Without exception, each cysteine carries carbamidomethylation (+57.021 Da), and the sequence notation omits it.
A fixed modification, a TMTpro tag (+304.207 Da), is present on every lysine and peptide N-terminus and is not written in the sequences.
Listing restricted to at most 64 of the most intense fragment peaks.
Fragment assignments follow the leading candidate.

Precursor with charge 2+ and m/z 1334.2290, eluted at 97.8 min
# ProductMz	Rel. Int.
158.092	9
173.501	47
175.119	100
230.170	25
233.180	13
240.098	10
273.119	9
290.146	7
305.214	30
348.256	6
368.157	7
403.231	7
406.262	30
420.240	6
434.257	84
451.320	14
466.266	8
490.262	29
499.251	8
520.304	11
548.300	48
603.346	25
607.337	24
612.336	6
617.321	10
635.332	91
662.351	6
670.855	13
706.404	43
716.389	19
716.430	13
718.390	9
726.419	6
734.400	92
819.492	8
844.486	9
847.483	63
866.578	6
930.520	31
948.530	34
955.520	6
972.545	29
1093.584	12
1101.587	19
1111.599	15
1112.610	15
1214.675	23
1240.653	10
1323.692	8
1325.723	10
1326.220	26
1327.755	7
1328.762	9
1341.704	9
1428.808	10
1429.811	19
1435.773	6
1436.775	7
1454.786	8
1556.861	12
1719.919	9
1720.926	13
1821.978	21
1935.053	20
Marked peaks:
| m/z | ion |
|---|---|
| 175.119 | y(1) +R |
| 290.146 | y(2) +D |
| 403.231 | y(3) +I |
| 490.262 | y(4) +S |
| 603.346 | y(5) +L |
| 716.430 | y(6) +I |
| 844.486 | y(7) +Q |
| 972.545 | y(8) +Q |
| 1101.587 | y(9) +E |
| 1214.675 | y(10) +L |
| 1327.755 | y(11) +I |
| 1428.808 | y(12) +T |
| 1556.861 | y(13) +Q |
| 1719.919 | y(14) +Y |
| 434.257 | b(1) +E |
| 548.300 | b(2) +N |
| 635.332 | b(3) +S |
| 734.400 | b(4) +V |
| 847.483 | b(5) +L |
| 948.530 | b(6) +T |
| 1111.599 | b(7) +Y |
| 158.092 | y(1)-NH3 |
| 273.119 | y(2)-NH3 |
| 955.520 | y(8)-NH3 |
| 617.321 | b(3)-H2O |
| 716.389 | b(4)-H2O |
| 930.520 | b(6)-H2O |
| 1093.584 | b(7)-H2O |
| 1435.773 | b(10)-H2O |
| 406.262 | a(1) |
| 520.304 | a(2) |
| 607.337 | a(3) |
| 706.404 | a(4) |
| 819.492 | a(5) |
| 1325.723 | precursor-NH3^2 |
| 499.251 | int(LEQQ) |
| 305.214 | cleaved tag |
| 1112.610 | b(7) M+1 |
| 1326.220 | precursor-NH3^2 M+1 |
| 1328.762 | y(11) M+1 |
| 1436.775 | b(10)-H2O M+1 |
| 1720.926 | y(14) M+1 |
Interpretation: ENSVLTYQTILEQQILSIDR (confident, 99%)
Formula: C111[13C]7H196N28[15N]2O39 | Mass error: -0.6 ppm | Intensity explained: 79% | Bonds covered: 19 of 19 | Source protein: Protein phosphatase 1L (Ppm1l, A6J5N2) | Protein's organism: Rattus norvegicus | Residues whose order the peaks leave open: none

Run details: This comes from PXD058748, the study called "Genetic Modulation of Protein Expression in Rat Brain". The sample under study is from Rattus norvegicus. Conditions of this sample: material: whole brain. Peptides were produced with trypsin as the protease. Data were collected with HCD fragmentation on Orbitrap Fusion.